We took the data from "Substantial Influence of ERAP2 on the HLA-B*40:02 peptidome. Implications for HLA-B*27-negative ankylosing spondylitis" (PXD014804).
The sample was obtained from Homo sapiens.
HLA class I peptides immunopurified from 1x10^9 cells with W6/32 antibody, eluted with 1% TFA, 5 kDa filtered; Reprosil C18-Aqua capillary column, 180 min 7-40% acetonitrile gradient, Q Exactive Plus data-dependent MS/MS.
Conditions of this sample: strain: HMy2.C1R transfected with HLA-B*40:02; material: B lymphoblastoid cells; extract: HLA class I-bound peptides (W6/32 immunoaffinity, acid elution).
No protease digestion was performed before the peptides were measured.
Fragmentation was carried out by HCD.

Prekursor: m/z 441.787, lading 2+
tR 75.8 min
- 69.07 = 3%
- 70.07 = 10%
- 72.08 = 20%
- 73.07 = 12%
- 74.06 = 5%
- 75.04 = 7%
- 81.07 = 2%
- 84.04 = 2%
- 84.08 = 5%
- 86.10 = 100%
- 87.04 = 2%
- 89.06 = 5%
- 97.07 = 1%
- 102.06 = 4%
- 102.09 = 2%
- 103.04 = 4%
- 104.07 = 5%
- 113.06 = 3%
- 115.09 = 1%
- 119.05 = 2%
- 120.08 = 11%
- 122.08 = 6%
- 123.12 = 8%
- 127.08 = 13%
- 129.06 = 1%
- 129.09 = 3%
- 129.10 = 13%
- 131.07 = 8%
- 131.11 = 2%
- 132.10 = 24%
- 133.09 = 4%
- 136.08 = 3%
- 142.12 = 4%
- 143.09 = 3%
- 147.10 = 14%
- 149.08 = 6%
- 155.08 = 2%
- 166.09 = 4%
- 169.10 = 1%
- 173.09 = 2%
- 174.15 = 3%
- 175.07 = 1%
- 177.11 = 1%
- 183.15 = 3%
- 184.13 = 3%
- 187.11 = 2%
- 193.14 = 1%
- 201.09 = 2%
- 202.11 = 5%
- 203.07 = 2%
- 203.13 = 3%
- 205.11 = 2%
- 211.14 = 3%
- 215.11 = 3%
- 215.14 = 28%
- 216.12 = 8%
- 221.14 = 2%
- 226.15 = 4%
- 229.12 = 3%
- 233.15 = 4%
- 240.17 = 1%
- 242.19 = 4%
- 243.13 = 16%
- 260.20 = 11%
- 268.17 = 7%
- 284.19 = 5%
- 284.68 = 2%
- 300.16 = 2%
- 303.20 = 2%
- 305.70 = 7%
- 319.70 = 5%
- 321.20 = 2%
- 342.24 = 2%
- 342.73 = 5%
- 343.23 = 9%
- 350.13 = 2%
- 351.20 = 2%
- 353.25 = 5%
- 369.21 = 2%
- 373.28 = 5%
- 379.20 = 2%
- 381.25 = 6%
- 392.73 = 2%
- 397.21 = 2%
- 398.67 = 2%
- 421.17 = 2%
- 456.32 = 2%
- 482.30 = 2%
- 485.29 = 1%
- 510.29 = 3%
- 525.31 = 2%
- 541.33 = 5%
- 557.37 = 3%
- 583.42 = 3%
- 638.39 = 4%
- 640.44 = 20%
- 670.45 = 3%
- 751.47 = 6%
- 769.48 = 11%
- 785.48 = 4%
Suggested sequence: IEGPIIKL, probability 99%
Chemical formula: C42H75N9O11
Matched intensity: 48%
Backbone bonds with an ion: 7 of 7
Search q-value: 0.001
Species: Homo sapiens
Stretches of unproven order: none
Peak labels: imm P at 70.07 | imm E-H2O at 84.04 | imm K-NH3 at 84.08 | imm L/I at 86.10 | imm E at 102.06 | y1 at 132.10 | internal GP at 155.08 | internal PI-CO at 183.15 | internal PI at 211.14 | a2 at 215.14 | y2-H2O at 242.19 | b2 at 243.13 | y2 at 260.20 | internal GPI at 268.17 | b3 at 300.16 | a4 at 369.21 | y3 at 373.28 | b4-H2O at 379.20 | internal GPII at 381.25 | b4 at 397.21 | a5 at 482.30 | b5 at 510.29 | y5 at 583.42 | y6 at 640.44 | b7 at 751.47 | y7 at 769.48